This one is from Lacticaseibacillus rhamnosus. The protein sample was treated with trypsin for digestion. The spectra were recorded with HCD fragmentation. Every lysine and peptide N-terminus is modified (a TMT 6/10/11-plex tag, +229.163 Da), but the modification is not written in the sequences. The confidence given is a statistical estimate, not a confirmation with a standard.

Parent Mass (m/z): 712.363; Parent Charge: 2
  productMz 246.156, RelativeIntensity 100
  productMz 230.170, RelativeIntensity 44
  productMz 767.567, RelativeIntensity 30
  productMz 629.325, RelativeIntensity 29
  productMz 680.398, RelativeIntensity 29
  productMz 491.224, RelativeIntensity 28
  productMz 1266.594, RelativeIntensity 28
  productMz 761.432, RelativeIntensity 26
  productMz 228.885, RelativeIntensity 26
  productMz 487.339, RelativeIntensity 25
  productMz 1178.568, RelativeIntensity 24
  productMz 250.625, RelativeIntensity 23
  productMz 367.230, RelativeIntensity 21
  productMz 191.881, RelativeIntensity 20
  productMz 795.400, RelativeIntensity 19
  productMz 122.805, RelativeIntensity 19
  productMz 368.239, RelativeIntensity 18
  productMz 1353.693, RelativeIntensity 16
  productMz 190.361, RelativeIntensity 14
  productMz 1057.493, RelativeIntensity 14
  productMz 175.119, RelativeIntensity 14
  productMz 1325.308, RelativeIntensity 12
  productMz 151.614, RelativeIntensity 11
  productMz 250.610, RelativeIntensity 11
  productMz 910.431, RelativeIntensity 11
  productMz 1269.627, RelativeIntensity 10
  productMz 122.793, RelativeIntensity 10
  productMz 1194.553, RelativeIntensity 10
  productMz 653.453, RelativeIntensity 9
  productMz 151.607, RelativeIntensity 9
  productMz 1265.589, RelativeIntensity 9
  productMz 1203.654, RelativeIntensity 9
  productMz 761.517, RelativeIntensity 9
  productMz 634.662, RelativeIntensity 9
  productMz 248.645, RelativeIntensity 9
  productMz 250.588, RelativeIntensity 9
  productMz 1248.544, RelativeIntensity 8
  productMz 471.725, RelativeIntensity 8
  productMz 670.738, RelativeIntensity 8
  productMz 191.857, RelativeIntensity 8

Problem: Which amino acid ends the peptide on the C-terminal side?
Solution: R, that is, arginine.

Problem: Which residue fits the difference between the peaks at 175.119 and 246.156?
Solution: Observed difference: 71.037. Matching residue: alanine (A). Residue mass: 71.037.

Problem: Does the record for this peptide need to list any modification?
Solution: No reportable modification.

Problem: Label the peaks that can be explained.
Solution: 246.156 [y2]; 230.170 [cleaved tag]; 629.325 [b3]; 1178.568 [b8]; 367.230 [b1]; 795.400 [y7]; 1057.493 [y9]; 175.119 [y1]; 910.431 [y8]

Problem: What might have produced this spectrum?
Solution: HFDYGTIDAR
How sure: 99%

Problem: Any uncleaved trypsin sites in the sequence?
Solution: No missed cleavages.

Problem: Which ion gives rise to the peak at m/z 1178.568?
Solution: m/z 1178.568, ion b8, the first 8 residues (HFDYGTID), charge 1+.

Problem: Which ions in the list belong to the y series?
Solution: y1, y2, y7, y8 and y9.